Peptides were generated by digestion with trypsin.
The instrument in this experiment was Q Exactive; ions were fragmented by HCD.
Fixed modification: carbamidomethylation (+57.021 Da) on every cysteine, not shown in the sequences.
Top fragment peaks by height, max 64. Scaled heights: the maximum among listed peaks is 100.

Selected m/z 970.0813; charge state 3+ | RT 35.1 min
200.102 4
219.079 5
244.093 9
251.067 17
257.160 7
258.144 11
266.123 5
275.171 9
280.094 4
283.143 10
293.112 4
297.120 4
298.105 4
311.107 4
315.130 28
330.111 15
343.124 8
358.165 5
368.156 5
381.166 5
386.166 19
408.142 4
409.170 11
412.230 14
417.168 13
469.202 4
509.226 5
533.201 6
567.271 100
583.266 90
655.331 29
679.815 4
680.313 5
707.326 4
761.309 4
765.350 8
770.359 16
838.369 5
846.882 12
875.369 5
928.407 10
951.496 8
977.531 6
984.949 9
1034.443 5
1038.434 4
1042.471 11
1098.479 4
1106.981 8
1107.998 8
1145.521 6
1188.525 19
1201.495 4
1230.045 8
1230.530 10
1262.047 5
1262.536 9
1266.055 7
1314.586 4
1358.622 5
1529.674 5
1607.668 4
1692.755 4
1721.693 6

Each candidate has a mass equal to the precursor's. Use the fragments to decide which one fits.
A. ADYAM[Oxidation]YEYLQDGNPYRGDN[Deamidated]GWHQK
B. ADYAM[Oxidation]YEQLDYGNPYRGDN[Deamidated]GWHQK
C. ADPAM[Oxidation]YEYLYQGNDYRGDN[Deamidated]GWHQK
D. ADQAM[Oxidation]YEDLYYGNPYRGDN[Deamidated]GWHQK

Candidate D: ADQAM[Oxidation]YEDLYYGNPYRGDN[Deamidated]GWHQK. Looking at matched b and y ions, we get 8 for A, 10 for B, 5 for C and 19 for D.

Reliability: 99%
Identified fragments: {"y2": 275.17, "y3": 412.23, "y5": 655.33, "y6": 770.36, "y11": 1358.62, "y11^2": 679.82, "y13": 1529.67, "y13^2": 765.35, "y14": 1692.76, "y14^2": 846.88, "y15^2": 928.41, "y16^2": 984.95, "y17^2": 1042.47, "y18^2": 1106.98, "y19^2": 1188.53, "y20^2": 1262.05, "b3": 315.13, "b4": 386.17, "b5": 533.20, "y2-18": 257.16, "y2-17": 258.14, "y14-17^2": 838.37, "y18-17^2": 1098.48, "y20-64^2": 1230.05, "b3-18": 297.12, "b3-17": 298.11, "b4-18": 368.16, "b5-64": 469.20, "b7-64": 761.31, "int. GWH": 381.17, "int. YED": 408.14, "int. GWHQ": 509.23, "y11^2 isotope": 680.31}